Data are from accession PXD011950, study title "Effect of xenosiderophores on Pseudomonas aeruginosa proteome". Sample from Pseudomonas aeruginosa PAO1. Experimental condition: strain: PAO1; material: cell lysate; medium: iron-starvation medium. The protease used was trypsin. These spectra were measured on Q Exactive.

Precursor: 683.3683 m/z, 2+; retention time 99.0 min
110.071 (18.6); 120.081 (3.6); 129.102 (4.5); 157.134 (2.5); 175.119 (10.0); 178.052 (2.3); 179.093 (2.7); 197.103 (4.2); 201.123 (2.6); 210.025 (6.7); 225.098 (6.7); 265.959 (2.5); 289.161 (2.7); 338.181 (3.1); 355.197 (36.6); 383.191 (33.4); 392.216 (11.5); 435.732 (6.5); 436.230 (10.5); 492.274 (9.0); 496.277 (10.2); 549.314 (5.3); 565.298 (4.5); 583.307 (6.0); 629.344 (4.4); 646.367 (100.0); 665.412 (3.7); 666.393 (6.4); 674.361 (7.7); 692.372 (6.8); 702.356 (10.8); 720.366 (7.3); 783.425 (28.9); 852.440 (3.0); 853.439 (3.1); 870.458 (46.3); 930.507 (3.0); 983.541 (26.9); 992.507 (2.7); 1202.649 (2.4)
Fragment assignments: 110.071 imm(H); 120.081 imm(F); 175.119 y(1); 197.103 int. SH-CO; 201.123 int. LS; 225.098 int. SH; 289.161 y(2); 338.181 int. LSH; 355.197 a(4); 383.191 b(4); 392.216 y(6)^2; 435.732 y(7)^2; 436.230 y(3); 492.274 y(8)^2; 496.277 b(5); 549.314 y(4); 565.298 b(6)-H2O; 583.307 b(6); 629.344 y(5)-NH3; 646.367 y(5); 674.361 parent-H2O^2; 692.372 a(7); 702.356 b(7)-H2O; 720.366 b(7); 783.425 y(6); 852.440 y(7)-H2O; 853.439 y(7)-H2O M+1; 870.458 y(7); 930.507 b(9); 983.541 y(8)
Best candidate: [Gln->pyro-Glu]-QSAILSHPIFNR
ID confidence: near certain
Chemical formula: C62H96N18O17
Mass error: +1.4 ppm
Bonds covered: 8 of 11
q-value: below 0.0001
Protein: Glycine dehydrogenase (decarboxylating) 1 (gcvP1, Q9I137)
Location: 473-484
Species: Pseudomonas aeruginosa
Neutral mass: 1364.722 Da
Order taken from the database: Q1-I4